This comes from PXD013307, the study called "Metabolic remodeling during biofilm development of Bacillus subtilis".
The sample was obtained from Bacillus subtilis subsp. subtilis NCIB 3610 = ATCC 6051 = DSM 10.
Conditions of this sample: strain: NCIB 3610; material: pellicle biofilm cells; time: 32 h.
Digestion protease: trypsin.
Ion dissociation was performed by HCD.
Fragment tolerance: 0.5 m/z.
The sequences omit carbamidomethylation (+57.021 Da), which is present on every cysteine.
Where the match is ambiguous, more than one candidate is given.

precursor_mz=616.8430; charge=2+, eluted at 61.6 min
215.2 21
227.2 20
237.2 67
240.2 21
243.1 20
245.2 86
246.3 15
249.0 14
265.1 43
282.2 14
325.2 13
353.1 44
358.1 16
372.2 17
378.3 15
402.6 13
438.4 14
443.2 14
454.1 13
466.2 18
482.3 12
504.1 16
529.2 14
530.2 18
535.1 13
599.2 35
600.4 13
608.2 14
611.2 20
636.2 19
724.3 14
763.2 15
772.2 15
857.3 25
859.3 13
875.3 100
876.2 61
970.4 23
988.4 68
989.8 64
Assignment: TYLEEPAALIL
Confidence: confident
Formula: C58H93N11O18 | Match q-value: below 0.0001 | Protein: Dihydrolipoyllysine-residue acetyltransferase component of acetoin cleaving system (acoC, O31550) | Protein positions: 388-398 | Neutral mass: 1231.671 Da | Residues whose order the peaks leave open: T1-Y2, P6-A8
Fragment assignments:
mz,ion
245.2,y2
358.1,y3
265.1,b2
378.3,b3
636.2,b5
875.3,b8
988.4,b9
227.2,y2-H2O
857.3,b8-H2O
970.4,b9-H2O
237.2,a2
876.2,b8 13C